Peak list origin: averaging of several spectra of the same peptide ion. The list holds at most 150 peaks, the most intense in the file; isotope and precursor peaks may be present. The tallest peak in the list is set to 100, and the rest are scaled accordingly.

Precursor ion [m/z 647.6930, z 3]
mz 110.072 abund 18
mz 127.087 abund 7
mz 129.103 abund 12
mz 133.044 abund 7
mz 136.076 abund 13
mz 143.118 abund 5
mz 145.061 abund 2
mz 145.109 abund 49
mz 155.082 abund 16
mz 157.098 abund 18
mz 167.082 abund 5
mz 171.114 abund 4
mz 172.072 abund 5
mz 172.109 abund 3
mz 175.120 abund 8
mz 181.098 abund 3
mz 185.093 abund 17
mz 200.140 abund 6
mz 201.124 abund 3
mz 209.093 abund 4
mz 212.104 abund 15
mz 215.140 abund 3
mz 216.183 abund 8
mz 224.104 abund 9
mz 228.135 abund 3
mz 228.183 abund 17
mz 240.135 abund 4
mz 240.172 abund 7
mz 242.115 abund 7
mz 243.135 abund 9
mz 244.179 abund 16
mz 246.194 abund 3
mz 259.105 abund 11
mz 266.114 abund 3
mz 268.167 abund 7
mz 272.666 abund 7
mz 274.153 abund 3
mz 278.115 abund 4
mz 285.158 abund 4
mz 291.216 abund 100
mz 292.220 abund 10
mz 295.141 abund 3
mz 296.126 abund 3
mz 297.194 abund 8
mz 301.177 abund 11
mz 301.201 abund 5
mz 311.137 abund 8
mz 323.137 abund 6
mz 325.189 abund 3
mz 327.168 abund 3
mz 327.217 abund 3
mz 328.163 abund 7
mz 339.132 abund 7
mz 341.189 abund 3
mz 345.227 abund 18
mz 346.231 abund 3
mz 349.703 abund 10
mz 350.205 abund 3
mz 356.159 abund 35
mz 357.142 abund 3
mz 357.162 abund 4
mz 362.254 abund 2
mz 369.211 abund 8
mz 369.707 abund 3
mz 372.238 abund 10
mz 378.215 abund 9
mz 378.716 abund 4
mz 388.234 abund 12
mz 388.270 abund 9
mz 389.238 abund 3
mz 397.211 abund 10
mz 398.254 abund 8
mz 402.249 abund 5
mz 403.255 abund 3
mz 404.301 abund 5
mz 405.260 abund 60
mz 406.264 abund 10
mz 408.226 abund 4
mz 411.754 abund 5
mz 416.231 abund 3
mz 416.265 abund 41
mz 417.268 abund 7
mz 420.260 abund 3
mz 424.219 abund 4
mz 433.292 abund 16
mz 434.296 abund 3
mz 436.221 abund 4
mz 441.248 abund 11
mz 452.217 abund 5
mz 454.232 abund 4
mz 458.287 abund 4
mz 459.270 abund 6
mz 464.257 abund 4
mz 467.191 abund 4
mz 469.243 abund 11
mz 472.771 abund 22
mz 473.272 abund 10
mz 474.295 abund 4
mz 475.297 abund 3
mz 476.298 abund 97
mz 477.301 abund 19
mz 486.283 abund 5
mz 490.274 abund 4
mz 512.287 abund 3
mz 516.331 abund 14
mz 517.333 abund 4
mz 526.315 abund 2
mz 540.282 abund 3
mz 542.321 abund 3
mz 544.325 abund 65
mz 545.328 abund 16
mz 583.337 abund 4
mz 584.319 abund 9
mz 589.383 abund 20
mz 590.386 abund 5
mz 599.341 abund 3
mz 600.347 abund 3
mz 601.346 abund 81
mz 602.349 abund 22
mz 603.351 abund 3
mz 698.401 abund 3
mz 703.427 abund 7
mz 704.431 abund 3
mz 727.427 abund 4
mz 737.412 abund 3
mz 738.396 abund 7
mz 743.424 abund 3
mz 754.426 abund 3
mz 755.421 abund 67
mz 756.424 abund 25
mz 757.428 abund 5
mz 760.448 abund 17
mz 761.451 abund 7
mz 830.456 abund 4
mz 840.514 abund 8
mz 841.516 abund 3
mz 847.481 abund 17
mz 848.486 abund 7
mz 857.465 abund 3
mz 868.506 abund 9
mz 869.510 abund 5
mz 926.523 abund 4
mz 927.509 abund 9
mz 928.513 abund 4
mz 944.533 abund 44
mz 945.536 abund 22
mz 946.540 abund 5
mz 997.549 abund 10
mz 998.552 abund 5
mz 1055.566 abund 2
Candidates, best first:
1. [iTRAQ4plex]-VTAQGPGLEPSGNIANK[iTRAQ4plex] | almost certain
Annotation: 291.216 -> y1+; 476.298 -> y3+; 601.346 -> b5+; 755.421 -> b7+; 544.325 -> b4+; 405.260 -> y2+; 145.109 -> intact tag; 944.533 -> y8+; 416.265 -> b3+; 356.159 -> internal PSGN; 756.424 -> b7+ 13C; 472.771 -> y8++; 602.349 -> b5+ 13C; 945.536 -> y8+ 13C; 589.383 -> y4+; 477.301 -> y3+ 13C; 345.227 -> b2+; 157.098 -> internal PS-CO; 847.481 -> y7+; 185.093 -> internal PS; 760.448 -> y6+; 244.179 -> b1+; 545.328 -> b4+ 13C; 155.082 -> internal GP; 212.104 -> internal GPG; 516.331 -> a4+; 388.234 -> y2-NH3+; 469.243 -> internal PSGNI; 259.105 -> internal SGN; 997.549 -> b9+; 292.220 -> y1+ 13C; 397.211 -> internal PGLE; 406.264 -> y2+ 13C; 473.272 -> y8++ 13C; 868.506 -> b8+; 224.104 -> internal PSG-H2O; 584.319 -> b5-NH3+; 388.270 -> a3+; 243.135 -> internal LE; 927.509 -> y8-NH3+; 216.183 -> a1+; 840.514 -> a8+; 398.254 -> b3-H2O+; 268.167 -> internal PGL; 417.268 -> b3+ 13C; 242.115 -> internal PSG; 738.396 -> b7-NH3+; 848.486 -> y7+ 13C; 127.087 -> internal GP-CO; 761.451 -> y6+ 13C; 703.427 -> y5+; 459.270 -> y3-NH3+; 200.140 -> internal NI-CO; 172.072 -> internal GN; 590.386 -> y4+ 13C; 998.552 -> b9+ 13C; 167.082 -> internal PS-H2O; 946.540 -> y8+ 13C2; 757.428 -> b7+ 13C2; 869.510 -> b8+ 13C; 143.118 -> internal GL-CO; 928.513 -> y8-NH3+ 13C; 357.162 -> internal PSGN 13C; 285.158 -> internal GNI; 830.456 -> y7-NH3+; 583.337 -> b5-H2O+; 458.287 -> y3-H2O+; 464.257 -> y8-NH3++; 727.427 -> a7+; 926.523 -> y8-H2O+; 171.114 -> internal GL; 517.333 -> a4+ 13C; 603.351 -> b5+ 13C2; 841.516 -> a8+ 13C; 228.135 -> internal NI; 540.282 -> internal PSGNIA; 698.401 -> b6+; 346.231 -> b2+ 13C; 743.424 -> y6-NH3+; 215.140 -> internal LE-CO; 389.238 -> y2-NH3+ 13C; 325.189 -> internal GPGL; 327.217 -> b2-H2O+; 704.431 -> y5+ 13C; 737.412 -> b7-H2O+; 145.061 -> internal SG; 526.315 -> b4-H2O+; 1055.566 -> y9-H2O+

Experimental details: Source organism: Plasmodium falciparum. Fragmentation method: HCD.